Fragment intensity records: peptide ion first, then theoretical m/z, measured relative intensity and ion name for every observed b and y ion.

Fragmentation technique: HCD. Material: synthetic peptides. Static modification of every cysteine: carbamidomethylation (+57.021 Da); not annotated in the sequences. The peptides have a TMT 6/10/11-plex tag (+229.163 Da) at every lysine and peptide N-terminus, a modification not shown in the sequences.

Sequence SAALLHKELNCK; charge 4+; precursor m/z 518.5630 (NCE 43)
317.202	130	b(1)
376.276	240	y(1)
388.239	420	b(2)
393.925	30	b(7)^3
411.755	40	b(6)^2
436.940	10	b(8)^3
459.276	999	b(3)
536.306	130	y(2)
572.361	769	b(4)
590.384	20	b(7)^2
625.371	50	y(6)^2
650.349	130	y(3)
654.906	20	b(8)^2
685.445	340	b(5)
693.900	30	y(7)^2
763.433	60	y(4)
822.503	20	b(6)
892.476	50	y(5)

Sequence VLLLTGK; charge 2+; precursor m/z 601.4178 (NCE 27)
329.239	999	b(1)
376.276	150	y(1)
433.297	350	y(2)
442.323	529	b(2)
534.345	679	y(3)
555.407	639	b(3)
647.429	579	y(4)
668.491	450	b(4)
760.513	290	y(5)
769.539	150	b(5)
826.560	30	b(6)
873.597	430	y(6)

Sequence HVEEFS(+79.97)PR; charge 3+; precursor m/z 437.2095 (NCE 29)
175.119	340	y(1)
184.118	100	b(1)^2
233.652	110	b(2)^2
272.172	909	y(2)
293.623	30	y(4)^2
298.174	450	b(3)^2
362.695	340	b(4)^2
367.229	999	b(1)
439.170	60	y(3)
466.298	310	b(2)
586.238	40	y(4)
595.340	190	b(3)
715.281	60	y(5)
724.383	110	b(4)
844.324	40	y(6)

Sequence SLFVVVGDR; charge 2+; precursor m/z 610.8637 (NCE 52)
175.119	999	y(1)
273.156	30	y(5)^2
290.146	50	y(2)
317.202	789	b(1)
347.167	90	y(3)
430.286	859	b(2)
446.236	70	y(4)
545.304	40	y(5)
577.355	779	b(3)
644.373	30	y(6)
676.423	190	b(4)
775.492	20	b(5)
791.441	20	y(7)

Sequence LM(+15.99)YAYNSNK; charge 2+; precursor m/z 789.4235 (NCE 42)
343.254	999	b(1)
376.276	470	y(1)
490.319	300	y(2)
577.351	340	y(3)
653.353	50	b(3)
691.394	230	y(4)
724.390	40	b(4)
854.457	210	y(5)
925.494	150	y(6)
1088.557	70	y(7)

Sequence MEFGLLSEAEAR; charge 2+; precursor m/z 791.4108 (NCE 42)
175.119	849	y(1)
246.156	999	y(2)
361.211	450	b(1)
375.199	70	y(3)
446.236	380	y(4)
490.253	529	b(2)
575.278	40	y(5)
637.322	180	b(3)
662.310	120	y(6)
694.343	659	b(4)
775.394	100	y(7)
807.427	679	b(5)
888.479	30	y(8)
920.511	180	b(6)
945.500	100	y(9)
1007.543	90	b(7)
1092.568	190	y(10)
1136.586	70	b(8)
1207.623	40	b(9)
1221.611	100	y(11)
1336.666	20	b(10)

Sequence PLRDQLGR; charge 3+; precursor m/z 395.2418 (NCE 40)
175.119	999	y(1)
232.140	280	y(2)
298.708	50	b(3)^2
327.223	40	b(1)
345.224	190	y(3)
356.221	170	b(4)^2
372.709	30	y(6)^2
420.250	120	b(5)^2
440.307	210	b(2)
473.283	210	y(4)
588.310	190	y(5)
711.435	40	b(4)

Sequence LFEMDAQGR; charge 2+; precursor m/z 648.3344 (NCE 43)
175.119	509	y(1)
216.122	30	y(4)^2
232.140	160	y(2)
343.254	500	b(1)
360.199	70	y(3)
431.236	999	y(4)
490.323	210	b(2)
546.263	50	y(5)
619.365	310	b(3)
677.304	70	y(6)
750.406	40	b(4)
806.346	10	y(7)
865.433	160	b(5)
936.470	20	b(6)
953.415	20	y(8)

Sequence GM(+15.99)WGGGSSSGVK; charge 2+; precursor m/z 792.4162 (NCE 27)
287.192	210	b(1)
376.276	999	y(1)
434.227	300	b(2)
532.366	220	y(3)
619.398	180	y(4)
620.306	180	b(3)
677.328	200	b(4)
706.430	100	y(5)
734.349	130	b(5)
850.483	110	y(7)
907.505	200	y(8)
964.526	290	y(9)
1052.467	170	b(9)
1150.605	170	y(10)
1208.557	230	b(11)

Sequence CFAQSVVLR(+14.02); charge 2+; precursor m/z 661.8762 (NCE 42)
189.135	999	y(1)
302.219	70	y(2)
390.201	430	b(1)
401.287	50	y(3)
500.355	30	y(4)
537.269	240	b(2)
587.388	70	y(5)
608.306	310	b(3)
715.446	50	y(6)
736.365	270	b(4)
786.483	90	y(7)
823.397	420	b(5)
922.465	170	b(6)
933.552	90	y(8)
1021.534	70	b(7)
1134.618	10	b(8)

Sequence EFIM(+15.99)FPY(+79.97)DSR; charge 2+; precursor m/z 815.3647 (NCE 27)
175.119	90	y(1)
262.151	999	y(2)
359.213	150	b(1)
377.178	20	y(3)
506.281	90	b(2)
619.365	160	b(3)
717.260	130	y(5)
864.329	100	y(6)
913.469	120	b(5)
1011.364	50	y(7)
1124.448	30	y(8)
1271.517	70	y(9)
1368.578	300	b(8)
1455.610	20	b(9)

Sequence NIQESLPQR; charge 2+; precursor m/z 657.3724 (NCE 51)
175.119	609	y(1)
257.161	20	y(4)^2
303.178	60	y(2)
344.213	999	b(1)
365.198	50	y(6)^2
400.230	240	y(3)
457.297	440	b(2)
513.314	50	y(4)
585.356	360	b(3)
600.346	90	y(5)
714.398	240	b(4)
729.389	20	y(6)
801.430	80	b(5)
857.448	10	y(7)